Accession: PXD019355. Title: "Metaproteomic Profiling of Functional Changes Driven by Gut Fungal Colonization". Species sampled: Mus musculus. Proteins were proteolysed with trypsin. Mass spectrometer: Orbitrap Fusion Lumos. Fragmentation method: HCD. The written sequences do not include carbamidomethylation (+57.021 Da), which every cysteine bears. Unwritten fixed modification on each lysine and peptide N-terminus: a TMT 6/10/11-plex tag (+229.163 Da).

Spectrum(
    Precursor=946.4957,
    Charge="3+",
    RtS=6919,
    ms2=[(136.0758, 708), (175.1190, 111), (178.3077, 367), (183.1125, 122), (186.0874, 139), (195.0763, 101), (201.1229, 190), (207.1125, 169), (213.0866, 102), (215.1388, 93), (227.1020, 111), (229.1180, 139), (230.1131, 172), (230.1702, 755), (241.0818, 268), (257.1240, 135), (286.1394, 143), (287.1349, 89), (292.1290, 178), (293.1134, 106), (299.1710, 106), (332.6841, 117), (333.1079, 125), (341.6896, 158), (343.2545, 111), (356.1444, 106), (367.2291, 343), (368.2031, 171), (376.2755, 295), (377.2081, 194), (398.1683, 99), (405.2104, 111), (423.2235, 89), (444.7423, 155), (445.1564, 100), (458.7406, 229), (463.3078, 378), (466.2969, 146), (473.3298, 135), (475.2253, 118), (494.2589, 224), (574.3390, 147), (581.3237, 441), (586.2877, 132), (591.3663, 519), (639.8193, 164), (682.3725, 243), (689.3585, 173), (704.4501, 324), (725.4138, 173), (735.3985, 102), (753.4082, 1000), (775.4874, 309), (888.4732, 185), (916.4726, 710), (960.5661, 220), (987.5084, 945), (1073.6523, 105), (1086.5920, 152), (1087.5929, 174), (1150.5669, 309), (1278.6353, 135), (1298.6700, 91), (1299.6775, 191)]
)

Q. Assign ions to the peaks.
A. 136.08 = immonium Y, 186.09 = GQ internal, 201.12 = VE-CO internal, 229.12 = VE internal, 230.17 = intact tag, 257.12 = GQA internal, 292.13 = YQ internal, 299.17 = IGQ internal, 332.68 = b4-H2O++, 341.69 = b4++, 367.23 = b1, 368.20 = b5-H2O++, 376.28 = y1, 377.21 = b5++, 398.17 = YAY internal, 458.74 = b6++, 463.31 = y2, 466.30 = b2, 494.26 = b7++, 574.34 = y3-NH3, 581.32 = b3, 591.37 = y3, 639.82 = b9++, 682.37 = b4, 689.36 = b10++, 704.45 = y4, 725.41 = a5, 735.40 = b5-H2O, 753.41 = b5, 775.49 = y5, 888.47 = a6, 916.47 = b6, 960.57 = y7, 987.51 = b7, 1073.65 = y8, 1150.57 = b8, 1278.64 = b9

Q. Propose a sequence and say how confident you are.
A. HVDTAYAYQVEEEIGQAIQSK
Assignment confidence: confident